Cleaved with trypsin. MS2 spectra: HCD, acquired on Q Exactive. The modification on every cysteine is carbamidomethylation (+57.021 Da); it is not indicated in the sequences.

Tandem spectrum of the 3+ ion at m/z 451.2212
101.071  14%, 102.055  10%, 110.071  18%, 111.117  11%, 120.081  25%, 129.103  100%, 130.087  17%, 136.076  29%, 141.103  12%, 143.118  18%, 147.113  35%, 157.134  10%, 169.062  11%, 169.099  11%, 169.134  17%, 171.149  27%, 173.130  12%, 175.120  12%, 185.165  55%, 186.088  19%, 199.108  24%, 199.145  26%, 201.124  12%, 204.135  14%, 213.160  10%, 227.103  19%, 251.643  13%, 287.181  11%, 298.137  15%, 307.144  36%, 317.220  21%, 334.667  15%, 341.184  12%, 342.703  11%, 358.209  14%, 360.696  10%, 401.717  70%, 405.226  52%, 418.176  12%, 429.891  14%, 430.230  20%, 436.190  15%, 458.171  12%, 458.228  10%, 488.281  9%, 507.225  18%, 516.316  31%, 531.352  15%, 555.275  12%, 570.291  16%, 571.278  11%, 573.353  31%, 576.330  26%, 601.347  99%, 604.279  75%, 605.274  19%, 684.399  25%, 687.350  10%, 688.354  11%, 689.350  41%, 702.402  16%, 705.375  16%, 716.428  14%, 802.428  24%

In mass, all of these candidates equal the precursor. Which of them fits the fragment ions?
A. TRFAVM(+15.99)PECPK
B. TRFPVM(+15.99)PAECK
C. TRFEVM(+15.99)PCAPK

The answer is B. Compare the matched b and y ions: 2 for A, 8 for B and 2 for C.

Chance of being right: 0.99
Annotated peaks: imm(E) = 102.055; imm(F) = 120.081; y1-18 = 129.103; y1-17 = 130.087; y1 = 147.113; b4^2+ = 251.643; y2 = 307.144; b3 = 405.226; y3-18 = 418.176; p-64^3+ = 429.891; p-64^3+ 13C = 430.230; y3 = 436.190; int. PAEC = 458.171; y4 = 507.225; a5 = 573.353; b5 = 601.347; y5 = 604.279